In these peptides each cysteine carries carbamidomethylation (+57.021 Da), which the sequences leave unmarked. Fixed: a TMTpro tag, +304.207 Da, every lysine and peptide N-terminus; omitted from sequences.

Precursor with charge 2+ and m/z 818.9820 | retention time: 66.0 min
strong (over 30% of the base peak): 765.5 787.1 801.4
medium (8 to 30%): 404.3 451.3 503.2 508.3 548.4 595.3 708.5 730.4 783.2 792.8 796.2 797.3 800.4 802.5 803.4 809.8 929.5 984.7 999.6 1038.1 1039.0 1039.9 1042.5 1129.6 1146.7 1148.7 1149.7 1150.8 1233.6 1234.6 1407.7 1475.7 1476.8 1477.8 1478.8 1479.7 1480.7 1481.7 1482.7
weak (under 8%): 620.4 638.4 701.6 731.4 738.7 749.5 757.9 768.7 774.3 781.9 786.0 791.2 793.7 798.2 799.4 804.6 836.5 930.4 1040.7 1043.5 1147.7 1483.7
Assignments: 451.3 (y1 +K); 508.3 (y2 +G); 595.3 (y3 +S); 708.5 (y4 +L); 836.5 (y5 +Q); 999.6 (y6 +Y); 1146.7 (y7 +F); 1233.6 (y8 +S); 404.3 (b1 +V); 638.4 (b3 +SF); 801.4 (b4 +Y); 929.5 (b5 +Q); 1042.5 (b6 +L); 1129.6 (b7 +S); 620.4 (b3-H2O); 809.8 (parent-H2O²⁺); 802.5 (b4 M+1); 930.4 (b5 M+1); 1043.5 (b6 M+1); 1147.7 (y7 M+1); 1234.6 (y8 M+1)
Candidates, best first:
#1 VSFYQLSGK, firm, 99%
Monoisotopic mass: 1635.9481 Da | Intensity explained: 32% | Cleavages seen: 8 of 8 | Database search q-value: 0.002 | Protein: Intraflagellar transport protein 122 homolog (IFT122, Q9HBG6) | Protein's organism: Homo sapiens | Observed mass: 1635.949 Da | Order taken from the database: none

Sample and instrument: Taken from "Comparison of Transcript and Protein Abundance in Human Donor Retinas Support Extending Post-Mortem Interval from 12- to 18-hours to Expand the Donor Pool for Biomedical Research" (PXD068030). Material from Homo sapiens was analysed. The study tested whether extending the post-mortem interval from 12 to 18 hours changes transcript and protein abundance in human donor retinas. Paired eyes from 7 donors were used: the right eye retina was preserved at 12 hours and the left eye at 18 hours. Proteins were measured by TMTpro 16-plex quantitative proteomics, with all samples in one multiplex split into high-pH fractions. Recorded for this sample: material: retina (macular punch inferior to fovea); mixed in multiplex: post-mortem interval 12 h and 18 h, 7 donors; fraction: high pH fraction 35% acetonitrile. Digested with trypsin. Recorded with CID fragmentation (instrument: Orbitrap Eclipse). Fragments were measured at unit resolution, so match them within 0.5 m/z.